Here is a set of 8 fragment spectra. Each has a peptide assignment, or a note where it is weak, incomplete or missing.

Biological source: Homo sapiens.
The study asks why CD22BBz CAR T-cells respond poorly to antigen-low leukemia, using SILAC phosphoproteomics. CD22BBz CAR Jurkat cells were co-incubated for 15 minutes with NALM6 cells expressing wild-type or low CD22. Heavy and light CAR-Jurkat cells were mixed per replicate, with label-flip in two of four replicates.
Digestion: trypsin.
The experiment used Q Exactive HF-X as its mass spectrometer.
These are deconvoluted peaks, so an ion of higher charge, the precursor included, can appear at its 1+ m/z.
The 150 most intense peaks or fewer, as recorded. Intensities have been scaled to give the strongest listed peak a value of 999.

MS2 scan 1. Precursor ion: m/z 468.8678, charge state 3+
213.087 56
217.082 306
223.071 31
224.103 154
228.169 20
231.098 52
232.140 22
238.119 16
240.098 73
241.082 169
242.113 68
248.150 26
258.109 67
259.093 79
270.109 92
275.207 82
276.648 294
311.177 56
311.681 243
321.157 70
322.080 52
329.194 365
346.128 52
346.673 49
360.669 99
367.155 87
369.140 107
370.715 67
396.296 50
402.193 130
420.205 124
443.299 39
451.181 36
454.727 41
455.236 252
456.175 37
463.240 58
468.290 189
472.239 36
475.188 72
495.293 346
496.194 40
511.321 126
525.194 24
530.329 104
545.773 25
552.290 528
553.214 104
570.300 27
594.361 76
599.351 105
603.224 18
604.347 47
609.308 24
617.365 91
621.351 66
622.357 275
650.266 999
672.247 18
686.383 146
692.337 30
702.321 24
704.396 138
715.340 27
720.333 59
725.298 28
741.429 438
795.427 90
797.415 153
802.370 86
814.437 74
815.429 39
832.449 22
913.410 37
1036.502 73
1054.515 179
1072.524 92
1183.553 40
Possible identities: {"SEEEQSSSS(+79.97)VKK": "tentative, 50%", "SEEEQSSS(+79.97)SVKK": "doubtful, 30%", "SEEEQSS(+79.97)SSVKK": "doubtful, 15%"}
Too few site-determining ions to place the modification firmly.
Protein's organism: Homo sapiens
Assigned peaks for the first candidate:
217.082	b2
275.207	y2
346.128	b3
443.299	y4-H3PO4
530.329	y5-H3PO4
545.773	y10-H3PO4(2+)
603.224	b5
617.365	y6-H3PO4
672.247	b6-H2O
704.396	y7-H3PO4
715.340	y6
802.370	y7
832.449	y8-H3PO4
913.410	y8-NH3

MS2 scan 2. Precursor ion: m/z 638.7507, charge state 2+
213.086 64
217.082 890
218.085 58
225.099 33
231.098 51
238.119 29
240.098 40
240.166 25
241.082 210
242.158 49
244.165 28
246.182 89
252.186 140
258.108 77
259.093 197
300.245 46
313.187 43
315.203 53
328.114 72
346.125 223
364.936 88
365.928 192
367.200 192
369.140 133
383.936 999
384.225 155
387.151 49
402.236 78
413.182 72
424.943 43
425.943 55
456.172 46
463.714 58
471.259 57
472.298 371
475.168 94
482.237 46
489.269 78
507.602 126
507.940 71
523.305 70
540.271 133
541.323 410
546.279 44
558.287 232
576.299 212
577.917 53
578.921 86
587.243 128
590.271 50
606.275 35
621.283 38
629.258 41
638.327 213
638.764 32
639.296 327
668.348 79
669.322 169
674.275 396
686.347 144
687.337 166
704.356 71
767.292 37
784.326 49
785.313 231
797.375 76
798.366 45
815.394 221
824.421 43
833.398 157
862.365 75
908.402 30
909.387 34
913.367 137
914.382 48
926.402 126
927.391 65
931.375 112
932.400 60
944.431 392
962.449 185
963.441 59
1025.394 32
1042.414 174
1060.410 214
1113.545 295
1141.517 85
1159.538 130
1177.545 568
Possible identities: {"SEEEQSSSS(+79.97)VK": "fairly confident, 95%"}
Bond coverage: 7 of 10 | Protein's organism: Homo sapiens | Order not fixed by the main ion series: S1-E2, V10-K11
Assigned peaks:
217.082	b2
218.085	b2 13C
246.182	y2
315.203	y3-H3PO4
328.114	b3-H2O
346.125	b3
369.140	EEQ-H2O internal
387.151	EEQ internal
402.236	y4-H3PO4
413.182	y3
475.168	b4
489.269	y5-H3PO4
576.299	y6-H3PO4
587.243	y5
674.275	y6
704.356	y7-H3PO4
784.326	y7-H2O
785.313	y7-NH3
833.398	y8-H3PO4
913.367	y8-H2O
931.375	y8
962.449	y9-H3PO4
1042.414	y9-H2O
1060.410	y9

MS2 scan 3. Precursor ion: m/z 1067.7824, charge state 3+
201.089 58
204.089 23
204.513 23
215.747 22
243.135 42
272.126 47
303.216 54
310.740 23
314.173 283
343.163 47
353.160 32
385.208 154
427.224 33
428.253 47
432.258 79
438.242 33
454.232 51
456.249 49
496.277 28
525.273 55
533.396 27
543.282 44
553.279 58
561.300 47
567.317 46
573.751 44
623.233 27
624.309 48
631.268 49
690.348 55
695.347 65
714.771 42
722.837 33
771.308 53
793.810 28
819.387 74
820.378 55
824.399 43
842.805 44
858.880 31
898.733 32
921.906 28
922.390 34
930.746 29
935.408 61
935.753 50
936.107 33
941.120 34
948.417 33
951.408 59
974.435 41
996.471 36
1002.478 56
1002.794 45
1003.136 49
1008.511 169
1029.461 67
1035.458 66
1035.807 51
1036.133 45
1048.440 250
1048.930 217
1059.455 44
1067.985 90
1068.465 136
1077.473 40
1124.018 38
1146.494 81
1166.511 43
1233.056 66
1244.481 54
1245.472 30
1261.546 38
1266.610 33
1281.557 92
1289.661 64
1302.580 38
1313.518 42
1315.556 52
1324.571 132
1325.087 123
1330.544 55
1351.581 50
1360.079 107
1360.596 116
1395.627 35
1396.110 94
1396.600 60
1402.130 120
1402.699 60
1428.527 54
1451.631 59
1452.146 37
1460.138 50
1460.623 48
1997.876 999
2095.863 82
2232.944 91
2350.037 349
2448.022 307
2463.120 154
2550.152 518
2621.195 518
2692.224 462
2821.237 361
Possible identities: {"ALEAASLSQHPPSLC(+57.02)IS(+79.97)DS(+79.97)EEEEEERK": "confident, 99%"}
Bond coverage: 15 of 26 | Protein's organism: Homo sapiens | Order not fixed by the main ion series: A1-E3, L7-H10, P12-S13, L14-D18, R26-K27
Assigned peaks:
272.126	EAA internal
303.216	y2
314.173	b3
353.160	SQH internal
385.208	b4
428.253	a5
432.258	y3
438.242	b5-H2O
456.249	b5
525.273	b6-H2O
543.282	b6
553.279	b11(2+)
561.300	y4
573.751	y9-H3PO4(2+)
631.268	y10-H3PO4(2+)
690.348	y5
714.771	y11-H3PO4(2+)
771.308	y12-H3PO4(2+)
819.387	y6
948.417	y7
1008.511	b10
1048.440	y17-H3PO4(2+)
1059.455	y8-H2O
1077.473	y8
1146.494	y9-H3PO4
1244.481	y9
1261.546	y10-H3PO4
1289.661	b13
1324.571	y22-H3PO4(2+)
1360.079	y23-H3PO4(2+)
1395.627	y24-H3PO4(2+)
1428.527	y11-H3PO4
1460.138	y25-H3PO4(2+)
2095.863	y17-H3PO4
2232.944	y18-H3PO4
2448.022	y20-H3PO4

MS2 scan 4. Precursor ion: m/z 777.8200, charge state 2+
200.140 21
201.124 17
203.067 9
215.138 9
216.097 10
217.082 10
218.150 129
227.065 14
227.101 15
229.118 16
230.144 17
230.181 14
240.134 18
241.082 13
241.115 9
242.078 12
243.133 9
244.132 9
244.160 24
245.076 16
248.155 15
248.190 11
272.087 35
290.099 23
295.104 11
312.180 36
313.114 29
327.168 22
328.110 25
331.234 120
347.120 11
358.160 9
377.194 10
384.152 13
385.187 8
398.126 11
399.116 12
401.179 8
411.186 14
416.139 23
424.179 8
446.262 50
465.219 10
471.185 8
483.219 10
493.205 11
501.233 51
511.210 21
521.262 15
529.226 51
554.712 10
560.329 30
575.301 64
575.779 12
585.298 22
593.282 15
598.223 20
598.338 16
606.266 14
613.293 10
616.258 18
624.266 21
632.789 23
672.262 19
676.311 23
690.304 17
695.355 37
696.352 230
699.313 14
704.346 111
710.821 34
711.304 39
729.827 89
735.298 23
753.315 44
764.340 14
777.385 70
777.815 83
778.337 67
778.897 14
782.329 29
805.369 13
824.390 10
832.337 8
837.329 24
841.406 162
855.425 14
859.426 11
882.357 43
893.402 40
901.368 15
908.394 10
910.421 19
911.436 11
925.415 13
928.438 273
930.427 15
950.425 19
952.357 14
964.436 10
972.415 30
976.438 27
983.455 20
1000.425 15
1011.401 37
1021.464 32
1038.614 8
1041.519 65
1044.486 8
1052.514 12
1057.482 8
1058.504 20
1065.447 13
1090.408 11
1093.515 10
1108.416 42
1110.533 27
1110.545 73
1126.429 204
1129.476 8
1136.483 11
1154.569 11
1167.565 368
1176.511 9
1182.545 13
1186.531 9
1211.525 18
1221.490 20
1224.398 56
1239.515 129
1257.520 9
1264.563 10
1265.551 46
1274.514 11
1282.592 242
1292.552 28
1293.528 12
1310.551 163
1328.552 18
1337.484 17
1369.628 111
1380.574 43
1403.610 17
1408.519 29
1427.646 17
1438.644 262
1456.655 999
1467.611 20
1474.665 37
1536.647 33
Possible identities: {"SSDGS(+79.97)LSHEEDLAK": "confident, 99%"}
Bond coverage: 13 of 13 | Protein's organism: Homo sapiens | Order not fixed by the main ion series: none
Assigned peaks:
200.140	y2-H2O
201.124	y2-NH3
203.067	SD internal
217.082	ED-CO internal
218.150	y2
227.065	ED-H2O internal
229.118	DL internal
245.076	ED internal
272.087	b3-H2O
290.099	b3
331.234	y3
347.120	b4
358.160	EDL internal
416.139	b5-H3PO4
446.262	y4
521.262	y9(2+)
529.226	b6-H3PO4
575.301	y5
616.258	b7-H3PO4
624.266	y11-H2O(2+)
704.346	y6
753.315	b8-H3PO4
777.815	precursor(2+)
824.390	y7-NH3
841.406	y7
882.357	b9-H3PO4
910.421	y8-H2O
928.438	y8
1011.401	b10-H3PO4
1041.519	y9
1110.545	y10-H3PO4
1126.429	b11-H3PO4
1167.565	y11-H3PO4
1224.398	b11
1239.515	b12-H3PO4
1265.551	y11
1282.592	y12-H3PO4
1310.551	b13-H3PO4
1337.484	b12
1369.628	y13-H3PO4
1380.574	y12
1408.519	b13
1467.611	y13

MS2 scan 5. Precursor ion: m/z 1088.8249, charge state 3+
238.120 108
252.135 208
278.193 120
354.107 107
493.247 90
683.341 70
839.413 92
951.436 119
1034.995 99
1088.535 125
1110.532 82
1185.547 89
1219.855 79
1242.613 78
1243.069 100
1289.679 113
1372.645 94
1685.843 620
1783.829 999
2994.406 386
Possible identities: {"ATT(+79.97)PASTANSDVATIPTDT(+79.97)PLKEENEGFVK": "tentative, 45%", "AT(+79.97)TPASTANSDVATIPTDT(+79.97)PLKEENEGFVK": "doubtful, 15%", "ATT(+79.97)PASTANSDVATIPT(+79.97)DTPLKEENEGFVK": "doubtful, 5%", "ATTPAS(+79.97)TANSDVATIPTDT(+79.97)PLKEENEGFVK": "doubtful, 5%"}
Too few site-determining ions to place the modification firmly.
Assigned peaks for the first candidate:
354.107	b3
683.341	b8-H3PO4
951.436	y8
1034.995	y18(2+)
1185.547	y21(2+)
1289.679	y11
1685.843	y15-H3PO4
1783.829	y15
2994.406	y28-H3PO4

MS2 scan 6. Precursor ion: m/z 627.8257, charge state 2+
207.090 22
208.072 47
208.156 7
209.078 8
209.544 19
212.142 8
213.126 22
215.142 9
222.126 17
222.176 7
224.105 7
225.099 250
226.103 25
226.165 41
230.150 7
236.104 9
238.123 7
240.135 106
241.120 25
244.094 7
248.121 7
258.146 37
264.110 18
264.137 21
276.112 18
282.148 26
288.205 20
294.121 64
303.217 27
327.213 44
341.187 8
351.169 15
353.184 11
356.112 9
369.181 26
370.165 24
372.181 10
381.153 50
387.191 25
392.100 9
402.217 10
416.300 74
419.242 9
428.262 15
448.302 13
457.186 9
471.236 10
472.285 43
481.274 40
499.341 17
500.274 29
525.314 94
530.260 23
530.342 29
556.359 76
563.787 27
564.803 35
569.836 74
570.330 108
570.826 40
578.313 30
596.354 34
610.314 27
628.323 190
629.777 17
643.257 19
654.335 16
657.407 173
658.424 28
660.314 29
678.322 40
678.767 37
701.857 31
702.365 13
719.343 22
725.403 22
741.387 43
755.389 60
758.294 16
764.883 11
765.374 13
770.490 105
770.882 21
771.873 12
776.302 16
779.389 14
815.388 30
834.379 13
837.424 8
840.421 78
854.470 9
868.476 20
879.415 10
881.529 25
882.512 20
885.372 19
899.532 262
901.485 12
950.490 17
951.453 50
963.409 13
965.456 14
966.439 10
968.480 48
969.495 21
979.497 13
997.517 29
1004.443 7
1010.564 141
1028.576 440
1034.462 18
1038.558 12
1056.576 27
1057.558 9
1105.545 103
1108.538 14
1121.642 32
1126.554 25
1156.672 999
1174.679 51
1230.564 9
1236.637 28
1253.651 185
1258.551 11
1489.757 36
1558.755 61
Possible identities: {"KEEITGT(+79.97)LRK": "confident, 98%"}
Bond coverage: 8 of 9 | Protein's organism: Homo sapiens | Order not fixed by the main ion series: G6-T7
Assigned peaks:
230.150	a2
240.135	b2-H2O
241.120	b2-NH3
258.146	b2
303.217	y2
369.181	b3-H2O
370.165	b3-NH3
372.181	EEI internal
387.191	b3
416.300	y3
499.341	y4-H3PO4
500.274	b4
556.359	y5-H3PO4
563.787	y9(2+)
654.335	y5
657.407	y6-H3PO4
741.387	b7-H3PO4
755.389	y6
770.490	y7-H3PO4
854.470	b8-H3PO4
868.476	y7
899.532	y8-H3PO4
979.497	y8-H2O
997.517	y8
1010.564	b9-H3PO4
1028.576	y9-H3PO4
1108.538	b9
1126.554	y9

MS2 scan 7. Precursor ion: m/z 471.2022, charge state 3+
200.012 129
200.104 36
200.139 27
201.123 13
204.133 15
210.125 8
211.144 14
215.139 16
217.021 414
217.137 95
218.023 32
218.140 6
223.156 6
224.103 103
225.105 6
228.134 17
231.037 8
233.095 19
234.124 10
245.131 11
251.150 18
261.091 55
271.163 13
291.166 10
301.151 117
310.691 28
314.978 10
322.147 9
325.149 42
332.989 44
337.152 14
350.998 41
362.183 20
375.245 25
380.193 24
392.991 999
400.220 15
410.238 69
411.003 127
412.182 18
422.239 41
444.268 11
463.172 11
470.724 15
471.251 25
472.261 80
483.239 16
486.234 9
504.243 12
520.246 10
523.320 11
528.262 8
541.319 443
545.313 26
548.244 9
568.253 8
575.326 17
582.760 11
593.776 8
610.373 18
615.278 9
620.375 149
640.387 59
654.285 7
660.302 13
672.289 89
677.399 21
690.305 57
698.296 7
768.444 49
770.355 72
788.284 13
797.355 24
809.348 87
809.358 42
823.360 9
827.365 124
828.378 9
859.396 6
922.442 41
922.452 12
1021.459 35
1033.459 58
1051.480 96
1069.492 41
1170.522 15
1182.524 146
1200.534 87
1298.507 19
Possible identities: {"LMELHGEGS(+79.97)SSGK": "tentative, 50%", "LMELHGEGSS(+79.97)SGK": "doubtful, 35%"}
Too few site-determining ions to place the modification firmly.
Protein's organism: Homo sapiens
Assigned peaks for the first candidate:
204.133	y2
217.137	a2
218.140	a2 13C
245.131	b2
291.166	y3
463.172	y9(2+)
504.243	y6-H3PO4
690.305	y8-H3PO4
788.284	y8
827.365	y9-H3PO4
1069.492	y11-H3PO4
1200.534	y12-H3PO4
1298.507	y12

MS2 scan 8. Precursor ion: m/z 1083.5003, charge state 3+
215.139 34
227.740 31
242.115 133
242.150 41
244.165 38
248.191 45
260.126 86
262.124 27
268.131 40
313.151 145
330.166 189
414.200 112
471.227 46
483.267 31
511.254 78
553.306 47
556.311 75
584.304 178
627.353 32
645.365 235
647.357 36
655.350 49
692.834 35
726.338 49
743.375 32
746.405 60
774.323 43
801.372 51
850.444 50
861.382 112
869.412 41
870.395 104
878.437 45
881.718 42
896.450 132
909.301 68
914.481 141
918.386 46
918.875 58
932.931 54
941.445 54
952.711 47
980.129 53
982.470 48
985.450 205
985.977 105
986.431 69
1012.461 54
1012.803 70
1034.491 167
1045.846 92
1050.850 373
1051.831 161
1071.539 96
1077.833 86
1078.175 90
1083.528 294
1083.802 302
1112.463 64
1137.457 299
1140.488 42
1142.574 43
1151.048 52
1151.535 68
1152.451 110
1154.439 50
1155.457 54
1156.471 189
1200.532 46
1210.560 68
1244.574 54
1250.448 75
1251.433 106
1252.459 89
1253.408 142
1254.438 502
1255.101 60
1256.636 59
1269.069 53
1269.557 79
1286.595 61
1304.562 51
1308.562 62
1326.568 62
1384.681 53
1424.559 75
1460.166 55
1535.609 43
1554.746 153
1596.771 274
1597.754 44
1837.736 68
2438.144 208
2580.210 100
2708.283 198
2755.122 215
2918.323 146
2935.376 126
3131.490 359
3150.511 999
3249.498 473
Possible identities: {"TIDLGAAAHYTGDKAS(+79.97)PDQNASTHTPQSSVK": "confident, 99%"}
Bond coverage: 12 of 30 | Protein's organism: Homo sapiens | Order not fixed by the main ion series: T1-I2, L4-H9, Y10-D13, K14-A15, P17-D18, S22-H24, P26-K31
Assigned peaks:
215.139	b2
242.115	AST-H2O internal
242.150	LGA internal
260.126	AST internal
313.151	PQS internal
330.166	b3
414.200	TPQS internal
553.306	b6-H2O
627.353	y6-H2O
645.365	y6
692.834	y13(2+)
743.375	b15(2+)
746.405	y7
850.444	b9
1050.850	precursor-H3PO4(3+)
1071.539	y10
1077.833	precursor-NH3(3+)
1078.175	precursor-NH3(3+) 13C
1142.574	y11
1151.048	y22-H3PO4(2+)
1255.101	y24-H3PO4(2+)
1256.636	y12
1286.595	b13
1384.681	y13
1460.166	y28(2+)
1554.746	b16-H3PO4
1596.771	y15
2438.144	y23-H3PO4
2580.210	y25-H3PO4
2708.283	y27-H3PO4